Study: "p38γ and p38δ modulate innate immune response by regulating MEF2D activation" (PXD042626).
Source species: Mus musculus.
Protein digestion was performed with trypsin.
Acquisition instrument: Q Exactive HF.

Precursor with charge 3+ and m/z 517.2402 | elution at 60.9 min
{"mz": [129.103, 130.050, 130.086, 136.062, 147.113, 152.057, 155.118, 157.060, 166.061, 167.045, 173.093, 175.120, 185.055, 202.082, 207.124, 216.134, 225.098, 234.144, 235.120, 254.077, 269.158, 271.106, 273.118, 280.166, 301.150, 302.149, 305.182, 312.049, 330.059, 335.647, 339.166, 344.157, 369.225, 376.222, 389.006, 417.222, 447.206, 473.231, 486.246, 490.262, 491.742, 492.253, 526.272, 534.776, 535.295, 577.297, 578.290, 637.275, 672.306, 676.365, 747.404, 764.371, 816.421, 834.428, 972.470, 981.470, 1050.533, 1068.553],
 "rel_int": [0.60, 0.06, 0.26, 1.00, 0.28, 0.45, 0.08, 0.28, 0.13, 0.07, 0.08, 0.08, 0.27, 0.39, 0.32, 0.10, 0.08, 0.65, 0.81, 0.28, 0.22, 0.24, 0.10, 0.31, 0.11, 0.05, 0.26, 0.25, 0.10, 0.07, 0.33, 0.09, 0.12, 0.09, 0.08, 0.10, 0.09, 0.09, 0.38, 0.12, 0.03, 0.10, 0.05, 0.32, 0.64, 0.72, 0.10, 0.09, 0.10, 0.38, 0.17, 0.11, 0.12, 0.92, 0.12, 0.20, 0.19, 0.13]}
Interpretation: SNS[+79.9663]LPHSAVSNAASK
Confidence in the match: very strong, 98%
Mods: phosphorylation on S3; Chemical formula: C60H101N20O26P; Monoisotopic mass: 1548.6934 Da; Precursor mass error: +3.5 ppm; Explained intensity: 59%; Cleavages seen: 12 of 14; Neutral mass: 1548.699 Da; Order taken from the database: S1-N2, S3-L4
Peaks accounted for: [(129.103, "y1-H2O"), (130.086, "y1-NH3"), (147.113, "y1"), (185.055, "b2-NH3"), (202.082, "b2"), (207.124, "int PH-CO"), (216.134, "y2-H2O"), (225.098, "int HS"), (234.144, "y2"), (235.120, "int PH"), (271.106, "b3-H3PO4"), (273.118, "int SNA"), (301.150, "int VSN"), (305.182, "y3"), (344.157, "int SNAA"), (376.222, "y4"), (473.231, "y5-NH3"), (486.246, "y10++"), (490.262, "y5"), (526.272, "y11-NH3++"), (534.776, "y11++"), (577.297, "y6"), (676.365, "y7"), (747.404, "y8"), (816.421, "y9-H2O"), (834.428, "y9"), (1050.533, "y11-H2O"), (1068.553, "y11")]